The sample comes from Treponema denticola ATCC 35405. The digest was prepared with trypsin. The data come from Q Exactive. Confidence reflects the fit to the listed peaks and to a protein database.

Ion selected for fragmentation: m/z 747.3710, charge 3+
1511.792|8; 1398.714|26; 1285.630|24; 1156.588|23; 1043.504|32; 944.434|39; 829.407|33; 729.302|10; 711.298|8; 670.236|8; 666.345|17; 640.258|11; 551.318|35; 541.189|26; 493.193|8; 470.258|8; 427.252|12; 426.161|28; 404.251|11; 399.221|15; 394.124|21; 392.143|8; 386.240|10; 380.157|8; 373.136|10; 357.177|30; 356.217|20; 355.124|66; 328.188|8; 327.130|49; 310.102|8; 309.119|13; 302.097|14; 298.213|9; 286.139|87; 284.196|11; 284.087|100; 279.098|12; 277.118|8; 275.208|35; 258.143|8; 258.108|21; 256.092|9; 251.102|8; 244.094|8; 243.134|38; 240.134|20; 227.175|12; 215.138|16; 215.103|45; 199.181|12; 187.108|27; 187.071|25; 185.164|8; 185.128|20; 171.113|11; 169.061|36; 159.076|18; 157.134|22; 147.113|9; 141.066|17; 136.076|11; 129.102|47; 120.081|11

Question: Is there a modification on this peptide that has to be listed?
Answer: No, there is none to report.

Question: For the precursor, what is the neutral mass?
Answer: 2239.091 Da, found by subtracting 1.00728 from the m/z and multiplying the difference by 3.

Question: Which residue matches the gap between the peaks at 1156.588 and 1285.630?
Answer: They sit 129.042 apart, and that matches glutamate (E) (residue mass 129.043).

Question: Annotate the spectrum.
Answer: y1 +K 147.11; y2 +K 275.21; y3 +E 404.25; y4 +F 551.32; y5 +D 666.35; y6 +Y 829.41; y7 +D 944.43; y8 +V 1043.50; y9 +L 1156.59; y10 +E 1285.63; y11 +L 1398.71; y12 +I 1511.79; b2 +EG 187.07; b3 +D 302.10; b4 +A 373.14; b8 729.30; y1-H2O 129.10; y3-H2O 386.24; b2-H2O 169.06; b3-H2O 284.09; b4-H2O 355.12; b5-H2O 426.16; b6-H2O 541.19; b7-H2O 640.26; b8-H2O 711.30; a2 159.08; internal AI-CO 157.13; internal VA 171.11; internal AI 185.13; internal DV-CO 187.11; internal IL-CO 199.18; internal DV 215.10; internal LE-CO 215.14; internal IL 227.18; internal EK-H2O 240.13; internal LE 243.13; internal GDA 244.09; internal DY-CO 251.10; internal DAA 258.11; internal EK 258.14; internal FE 277.12; internal DY 279.10; internal VAI 284.20; internal ADV 286.14; internal AIL 298.21; internal LVD 328.19; internal ILE 356.22; internal AADV 357.18; internal DFE 392.14; internal DYD 394.12; internal DVAI 399.22; internal AILE 427.25; internal VDYD 493.19; immonium F 120.08; immonium Y 136.08

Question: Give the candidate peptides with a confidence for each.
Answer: EGDAADVAILELVDYDFEKK, probability 99%

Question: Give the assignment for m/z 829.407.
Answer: The ion observed at m/z 829.407 is y6. It represents the last 6 residues (YDFEKK), charge 1+.

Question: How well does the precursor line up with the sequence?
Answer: The mass error is +0.7 ppm, as the calculated m/z is 747.3705.